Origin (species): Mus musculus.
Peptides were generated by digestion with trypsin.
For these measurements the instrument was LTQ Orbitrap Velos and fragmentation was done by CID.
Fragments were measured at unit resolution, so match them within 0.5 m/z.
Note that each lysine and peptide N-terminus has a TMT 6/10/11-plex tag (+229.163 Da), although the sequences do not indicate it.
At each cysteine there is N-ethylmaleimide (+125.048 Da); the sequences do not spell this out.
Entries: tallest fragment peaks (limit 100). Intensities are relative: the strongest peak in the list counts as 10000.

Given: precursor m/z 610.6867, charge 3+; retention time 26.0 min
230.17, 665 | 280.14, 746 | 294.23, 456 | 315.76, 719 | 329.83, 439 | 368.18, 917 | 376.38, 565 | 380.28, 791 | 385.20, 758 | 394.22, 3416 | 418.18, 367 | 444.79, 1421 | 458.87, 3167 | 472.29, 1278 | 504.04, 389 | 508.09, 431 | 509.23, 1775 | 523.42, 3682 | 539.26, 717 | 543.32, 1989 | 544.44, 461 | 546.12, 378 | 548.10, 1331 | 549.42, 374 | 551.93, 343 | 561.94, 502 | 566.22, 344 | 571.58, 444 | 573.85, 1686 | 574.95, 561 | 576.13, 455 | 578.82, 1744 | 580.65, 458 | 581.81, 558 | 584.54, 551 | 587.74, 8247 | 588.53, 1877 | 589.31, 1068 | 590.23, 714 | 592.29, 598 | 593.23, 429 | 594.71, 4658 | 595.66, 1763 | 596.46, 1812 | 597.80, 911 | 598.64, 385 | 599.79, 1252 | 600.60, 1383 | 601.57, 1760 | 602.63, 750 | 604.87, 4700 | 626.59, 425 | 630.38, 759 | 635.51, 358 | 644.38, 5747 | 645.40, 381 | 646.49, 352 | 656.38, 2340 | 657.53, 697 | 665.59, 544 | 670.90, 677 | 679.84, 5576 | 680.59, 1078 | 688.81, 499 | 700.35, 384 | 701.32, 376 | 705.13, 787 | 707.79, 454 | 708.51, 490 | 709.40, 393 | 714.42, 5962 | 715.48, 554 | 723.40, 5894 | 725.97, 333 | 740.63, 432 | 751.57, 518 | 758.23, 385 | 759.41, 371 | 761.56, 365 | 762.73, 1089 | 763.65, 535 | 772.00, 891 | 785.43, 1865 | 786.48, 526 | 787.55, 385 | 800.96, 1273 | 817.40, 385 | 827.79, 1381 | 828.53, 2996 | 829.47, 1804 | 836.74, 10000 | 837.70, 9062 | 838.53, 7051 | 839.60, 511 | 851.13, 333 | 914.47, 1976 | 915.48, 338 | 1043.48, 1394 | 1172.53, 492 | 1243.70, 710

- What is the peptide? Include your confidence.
  KAEEEELASPLR
Confidence in the match: 0.99

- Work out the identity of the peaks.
  294.23 is b1++, 368.18 is y3-NH3, 385.20 is y3, 394.22 is b3++, 458.87 is b4++, 472.29 is y4, 523.42 is b5++, 543.32 is y5, 544.44 is y5 13C, 578.82 is b6-H2O++, 587.74 is b6++, 604.87 is p-H2O+++, 644.38 is b7++, 656.38 is y6, 657.53 is y6 13C, 679.84 is b8++, 714.42 is b9-H2O++, 723.40 is b9++, 772.00 is b10++, 785.43 is y7, 786.48 is y7 13C, 828.53 is b11++, 914.47 is y8, 915.48 is y8 13C, 1043.48 is y9, 1172.53 is y10, 1243.70 is y11

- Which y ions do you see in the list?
  y3, y4, y5, y6, y7, y8, y9, y10 and y11.

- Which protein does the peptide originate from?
  Latent-transforming growth factor beta-binding protein 2 (Ltbp2, O08999), residues 730 to 741.